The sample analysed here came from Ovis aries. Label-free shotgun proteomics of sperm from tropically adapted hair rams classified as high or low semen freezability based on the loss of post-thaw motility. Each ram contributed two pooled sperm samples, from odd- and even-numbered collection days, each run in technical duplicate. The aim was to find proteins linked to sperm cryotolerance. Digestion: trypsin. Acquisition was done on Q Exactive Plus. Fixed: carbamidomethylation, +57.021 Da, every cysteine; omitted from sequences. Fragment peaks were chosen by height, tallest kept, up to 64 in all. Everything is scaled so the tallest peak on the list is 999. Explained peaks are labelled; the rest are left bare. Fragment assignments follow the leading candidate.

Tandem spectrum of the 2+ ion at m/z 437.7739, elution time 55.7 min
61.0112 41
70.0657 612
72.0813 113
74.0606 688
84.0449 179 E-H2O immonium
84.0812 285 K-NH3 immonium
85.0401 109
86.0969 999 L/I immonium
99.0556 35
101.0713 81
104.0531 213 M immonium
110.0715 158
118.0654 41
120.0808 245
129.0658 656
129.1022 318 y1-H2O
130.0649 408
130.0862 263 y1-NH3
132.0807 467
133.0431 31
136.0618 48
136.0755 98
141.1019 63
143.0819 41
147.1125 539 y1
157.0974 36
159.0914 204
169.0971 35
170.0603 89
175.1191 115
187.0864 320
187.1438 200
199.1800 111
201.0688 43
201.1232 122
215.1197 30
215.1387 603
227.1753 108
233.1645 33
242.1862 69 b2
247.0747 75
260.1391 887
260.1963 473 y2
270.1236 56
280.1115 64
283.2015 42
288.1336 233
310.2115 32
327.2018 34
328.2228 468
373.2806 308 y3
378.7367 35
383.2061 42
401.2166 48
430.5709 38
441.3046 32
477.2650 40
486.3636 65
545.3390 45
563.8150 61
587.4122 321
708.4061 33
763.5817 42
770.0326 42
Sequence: KLMELLK [50%] or KMELLLK [10%]
The evidence is split between these peptides.
Neutral mass: 873.533 Da